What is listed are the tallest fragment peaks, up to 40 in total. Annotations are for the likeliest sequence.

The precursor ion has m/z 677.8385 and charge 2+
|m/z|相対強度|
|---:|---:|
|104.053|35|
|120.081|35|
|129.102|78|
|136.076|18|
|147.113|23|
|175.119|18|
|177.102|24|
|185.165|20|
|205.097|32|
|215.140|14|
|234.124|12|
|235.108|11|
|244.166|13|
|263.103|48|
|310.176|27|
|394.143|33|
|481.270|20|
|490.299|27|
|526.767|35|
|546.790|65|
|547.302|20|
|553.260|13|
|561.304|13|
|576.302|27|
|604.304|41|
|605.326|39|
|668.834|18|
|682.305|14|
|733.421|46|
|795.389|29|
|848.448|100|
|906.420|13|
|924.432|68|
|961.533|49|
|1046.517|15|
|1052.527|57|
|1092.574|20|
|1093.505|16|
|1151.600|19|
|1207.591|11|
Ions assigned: 175.119 y1 +R; 490.299 y4 +TTL; 605.326 y5 +D; 733.421 y6 +K; 848.448 y7 +D; 961.533 y8 +L; 481.270 y8^2; 1092.574 y9 +M; 546.790 y9^2; 1207.591 y10 +D; 604.304 y10^2; 263.103 b2 +FD; 394.143 b3 +M; 235.108 a2; 668.834 parent-H2O^2; 215.140 int TL; 104.053 imm(M); 120.081 imm(F)
Hits:
1. FDMLDKDTTLR - 99%
Chemical formula: C58H95N15O20S; Error: +1.9 ppm; Explained intensity: 52%; Bonds covered: 8 of 10; Protein: 2-amino-3-ketobutyrate coenzyme A ligase (kbl, F0RGP3); Position in protein: 289-299; Precursor neutral mass: 1353.662 Da; Specificity: one end was not made by the enzyme

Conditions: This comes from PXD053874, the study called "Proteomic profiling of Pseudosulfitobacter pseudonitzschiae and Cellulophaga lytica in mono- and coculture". The study's record names Cellulophaga lytica and Pseudosulfitobacter pseudonitzschiae. Sample details: material: cells from agar colonies; medium: RMAR agar (1.2% agar). The enzyme used for digestion was trypsin. Fragment spectra were generated by HCD and measured on Orbitrap Exploris 480.